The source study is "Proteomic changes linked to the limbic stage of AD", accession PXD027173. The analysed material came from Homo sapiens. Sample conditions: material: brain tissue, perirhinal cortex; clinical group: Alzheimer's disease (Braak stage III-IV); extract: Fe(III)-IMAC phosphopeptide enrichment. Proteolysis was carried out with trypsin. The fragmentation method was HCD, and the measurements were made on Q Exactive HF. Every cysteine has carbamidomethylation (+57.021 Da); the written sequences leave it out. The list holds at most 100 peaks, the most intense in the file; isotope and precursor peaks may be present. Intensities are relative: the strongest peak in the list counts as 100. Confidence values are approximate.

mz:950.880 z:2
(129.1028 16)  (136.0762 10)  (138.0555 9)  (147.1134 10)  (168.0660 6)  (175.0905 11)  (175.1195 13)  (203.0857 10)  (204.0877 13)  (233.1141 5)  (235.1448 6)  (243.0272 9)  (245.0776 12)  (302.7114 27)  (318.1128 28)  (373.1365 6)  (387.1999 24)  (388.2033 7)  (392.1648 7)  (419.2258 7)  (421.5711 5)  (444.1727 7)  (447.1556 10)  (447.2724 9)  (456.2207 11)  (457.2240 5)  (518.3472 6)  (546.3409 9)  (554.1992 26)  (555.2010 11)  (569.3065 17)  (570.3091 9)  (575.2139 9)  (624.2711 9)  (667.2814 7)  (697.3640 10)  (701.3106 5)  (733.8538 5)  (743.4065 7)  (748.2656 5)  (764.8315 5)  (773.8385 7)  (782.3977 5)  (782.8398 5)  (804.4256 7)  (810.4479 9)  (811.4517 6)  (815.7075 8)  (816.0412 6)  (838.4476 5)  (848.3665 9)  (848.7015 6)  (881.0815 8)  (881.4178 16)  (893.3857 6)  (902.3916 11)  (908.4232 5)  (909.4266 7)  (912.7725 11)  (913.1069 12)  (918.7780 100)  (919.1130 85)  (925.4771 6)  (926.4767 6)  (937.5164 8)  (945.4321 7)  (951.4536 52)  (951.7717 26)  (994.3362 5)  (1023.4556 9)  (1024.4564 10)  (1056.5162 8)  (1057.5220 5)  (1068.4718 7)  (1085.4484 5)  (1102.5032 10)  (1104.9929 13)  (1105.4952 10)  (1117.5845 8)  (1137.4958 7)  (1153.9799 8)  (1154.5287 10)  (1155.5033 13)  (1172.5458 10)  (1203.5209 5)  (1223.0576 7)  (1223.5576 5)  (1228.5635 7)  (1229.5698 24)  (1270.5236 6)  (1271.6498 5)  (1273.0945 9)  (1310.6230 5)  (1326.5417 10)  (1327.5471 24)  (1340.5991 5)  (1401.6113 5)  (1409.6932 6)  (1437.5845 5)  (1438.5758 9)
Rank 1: MADEQGDMDLQIS(+79.97)PDR
Confidence: very high, 99%
Not ruled out: -
Cleavages seen: 10 of 15
Species: Homo sapiens
Measured neutral mass: 1899.745 Da
Residues whose order the peaks leave open: M1-A2, G6-M8, L10-Q11, P14-D15
Ion assignments: 175.0905 a2; 175.1195 y1; 203.0857 b2; 318.1128 b3; 373.1365 DEQ internal; 387.1999 y3; 388.2033 y3 iso1; 444.1727 ADEQ internal; 447.1556 b4; 456.2207 y4-H3PO4; 457.2240 y4-H3PO4 iso1; 554.1992 y4; 555.2010 y4 iso1; 569.3065 y5-H3PO4; 570.3091 y5-H3PO4 iso1; 575.2139 b5; 667.2814 y5; 697.3640 y6-H3PO4; 810.4479 y7-H3PO4; 811.4517 y7-H3PO4 iso1; 908.4232 y7; 925.4771 y8-H3PO4; 926.4767 y8-H3PO4 iso1; 1023.4556 y8; 1024.4564 y8 iso1; 1056.5162 y9-H3PO4; 1057.5220 y9-H3PO4 iso1; 1228.5635 y11-H3PO4; 1326.5417 y11; 1437.5845 y12-NH3